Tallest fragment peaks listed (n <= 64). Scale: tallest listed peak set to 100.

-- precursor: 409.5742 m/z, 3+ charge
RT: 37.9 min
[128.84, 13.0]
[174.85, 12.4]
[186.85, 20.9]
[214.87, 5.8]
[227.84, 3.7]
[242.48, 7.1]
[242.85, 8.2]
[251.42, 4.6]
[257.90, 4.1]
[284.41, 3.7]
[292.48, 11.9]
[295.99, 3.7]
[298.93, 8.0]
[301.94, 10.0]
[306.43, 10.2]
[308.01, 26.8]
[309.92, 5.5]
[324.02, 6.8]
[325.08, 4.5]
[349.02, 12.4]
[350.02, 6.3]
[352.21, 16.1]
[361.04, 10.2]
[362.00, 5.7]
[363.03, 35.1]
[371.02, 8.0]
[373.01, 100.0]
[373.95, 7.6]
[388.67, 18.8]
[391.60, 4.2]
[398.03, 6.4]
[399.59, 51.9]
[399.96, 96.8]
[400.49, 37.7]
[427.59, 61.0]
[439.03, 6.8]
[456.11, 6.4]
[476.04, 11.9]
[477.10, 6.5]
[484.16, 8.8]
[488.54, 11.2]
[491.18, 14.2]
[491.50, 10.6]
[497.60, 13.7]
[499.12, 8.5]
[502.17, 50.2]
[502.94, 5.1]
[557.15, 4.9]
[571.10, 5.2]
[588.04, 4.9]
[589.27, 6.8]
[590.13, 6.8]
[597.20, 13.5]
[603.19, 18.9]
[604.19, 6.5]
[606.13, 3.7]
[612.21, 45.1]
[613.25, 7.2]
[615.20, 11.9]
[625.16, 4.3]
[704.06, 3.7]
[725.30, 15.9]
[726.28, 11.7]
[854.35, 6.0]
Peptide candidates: {"KLGEALLEPTR": "99%"}
Modifications: none
Elemental formula: C54H95N15O17
Calculated mass: 1225.7030 Da
Precursor mass error: -1.8 ppm
Explained intensity: 55%
Neutral mass: 1225.701 Da
Residues whose order the peaks leave open: K1-E4
Fragment annotation:
373.01,y3
399.96,y7 2+
427.59,b8 2+
502.17,y4
612.21,b6
363.03,b7 2+
308.01,y5 2+
725.30,b7
597.20,y5-H2O
174.85,y1
476.04,b9 2+
615.20,y5
306.43,b6 2+
484.16,y4-H2O or y9-H2O 2+
499.12,b5
298.93,b3 or y5-H2O 2+
373.95,y3 13C
613.25,b6 13C
854.35,b8

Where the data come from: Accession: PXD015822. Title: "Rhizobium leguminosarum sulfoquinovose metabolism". Source species: Rhizobium cf. leguminosarum. Sample conditions: material: whole cell lysate; treatment: sulfoquinovose. Peptides were produced with trypsin as the protease. Mass spectrometer: LTQ Orbitrap Elite. Fragmentation method: CID. Fragment m/z values are accurate only to about 0.5.